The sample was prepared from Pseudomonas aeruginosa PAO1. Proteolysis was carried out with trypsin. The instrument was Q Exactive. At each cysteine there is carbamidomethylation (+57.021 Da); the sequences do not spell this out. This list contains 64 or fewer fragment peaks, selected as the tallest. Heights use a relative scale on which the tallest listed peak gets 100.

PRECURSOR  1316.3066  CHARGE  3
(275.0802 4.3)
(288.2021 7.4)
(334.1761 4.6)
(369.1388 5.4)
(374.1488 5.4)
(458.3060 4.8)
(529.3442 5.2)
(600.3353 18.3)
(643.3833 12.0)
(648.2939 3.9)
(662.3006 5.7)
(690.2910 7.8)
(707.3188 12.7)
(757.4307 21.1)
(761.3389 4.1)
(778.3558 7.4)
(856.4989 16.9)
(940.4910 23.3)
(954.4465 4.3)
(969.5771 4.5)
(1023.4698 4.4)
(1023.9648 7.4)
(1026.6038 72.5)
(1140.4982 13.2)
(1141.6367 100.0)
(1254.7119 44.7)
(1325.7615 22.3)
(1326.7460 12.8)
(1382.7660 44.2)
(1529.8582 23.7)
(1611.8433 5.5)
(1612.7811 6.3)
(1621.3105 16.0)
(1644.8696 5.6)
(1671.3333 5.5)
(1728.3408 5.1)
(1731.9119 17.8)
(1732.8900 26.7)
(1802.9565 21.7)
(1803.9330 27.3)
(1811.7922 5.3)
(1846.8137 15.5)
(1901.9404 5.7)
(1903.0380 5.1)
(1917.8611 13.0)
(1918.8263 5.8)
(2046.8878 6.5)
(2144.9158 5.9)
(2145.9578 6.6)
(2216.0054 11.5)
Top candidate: AYVCNVADEEQVTHMVAQVASDFGAIN[Deamidated]GLVNNAGILR 99%
Chemical formula: C169H268N48O57S2
Monoisotopic mass: 3945.8989 Da
Precursor mass error: -0.2 ppm
Cleavages seen: 22 of 36
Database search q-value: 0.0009
Observed mass: 3945.898 Da
Identified fragments: [(275.08, "int. CN"), (288.20, "y2"), (334.18, "b3"), (374.15, "int. VCN"), (458.31, "y4"), (529.34, "y5"), (643.38, "y6"), (690.29, "b6-NH3"), (707.32, "b6"), (757.43, "y7"), (761.34, "b7-NH3"), (778.36, "b7"), (856.50, "y8"), (969.58, "y9"), (1023.47, "b18++"), (1023.96, "b18++ 13C"), (1026.60, "y10"), (1141.64, "y11"), (1254.71, "y12"), (1325.76, "y13"), (1382.77, "y14"), (1529.86, "y15"), (1644.87, "y16"), (1731.91, "y17"), (1802.96, "y18"), (1846.81, "b16"), (1917.86, "b17"), (2216.01, "b20")]